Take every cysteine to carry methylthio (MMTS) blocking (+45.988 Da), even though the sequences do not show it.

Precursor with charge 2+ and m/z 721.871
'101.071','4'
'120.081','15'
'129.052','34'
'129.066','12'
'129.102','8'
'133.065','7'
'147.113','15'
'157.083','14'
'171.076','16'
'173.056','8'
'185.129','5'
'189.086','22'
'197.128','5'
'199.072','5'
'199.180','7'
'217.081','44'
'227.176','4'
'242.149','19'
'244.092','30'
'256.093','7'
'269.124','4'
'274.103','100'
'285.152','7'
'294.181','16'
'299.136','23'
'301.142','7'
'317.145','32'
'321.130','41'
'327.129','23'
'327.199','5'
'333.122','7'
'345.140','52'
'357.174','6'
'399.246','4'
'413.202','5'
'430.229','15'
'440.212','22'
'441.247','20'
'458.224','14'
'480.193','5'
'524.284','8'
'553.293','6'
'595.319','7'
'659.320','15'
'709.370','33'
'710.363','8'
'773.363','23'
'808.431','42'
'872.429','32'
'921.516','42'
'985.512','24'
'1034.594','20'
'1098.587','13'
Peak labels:
  147.11 y1
  294.18 y2
  441.25 y3
  659.32 y5
  773.36 y6
  872.43 y7
  985.51 y8
  217.08 b2
  274.10 b3
  345.14 b4
  458.22 b5
  129.10 y1-H2O
  524.28 y4-CH4SO
  595.32 y5-CH4SO
  709.37 y6-CH4SO
  808.43 y7-CH4SO
  921.52 y8-CH4SO
  1034.59 y9-CH4SO
  199.07 b2-H2O
  256.09 b3-H2O
  327.13 b4-H2O
  440.21 b5-H2O
  553.29 b6-H2O
  189.09 a2
  317.15 a4
  430.23 a5
  101.07 int GA-CO
  129.07 int GA
  173.06 int DG
  185.13 int AL
  199.18 int LL-CO
  227.18 int LL
  242.15 int GAL
  244.09 int DGA
  285.15 int VNA
  327.20 int LVN
  333.12 int NAM[Oxidation]
  357.17 int DGAL
  480.19 int NAM[Oxidation]F
  120.08 immonium F
Possible sequences:
1. TDGALLVNAM[Oxidation]FFK, probability 99%
Modified residues: oxidation on M10; Elemental formula: C66H103N15O19S; Backbone bonds with an ion: 10 of 12; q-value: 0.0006; Protein match: Serpin H1 (SERPINH1, P50454); Protein's organism: Homo sapiens; Measured neutral mass: 1441.727 Da; Order not fixed by the main ion series: T1-D2, A9-M10

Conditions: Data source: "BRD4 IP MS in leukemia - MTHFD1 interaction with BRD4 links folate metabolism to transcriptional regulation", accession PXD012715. The sample originates from Homo sapiens. Recorded for this sample: material: nuclear extract of leukemia cells; treatment: IgG control pull-down; extract: BRD4 immunopurification, on-bead digest. The enzyme used for digestion was trypsin. MS/MS on Q Exactive, fragmentation by HCD.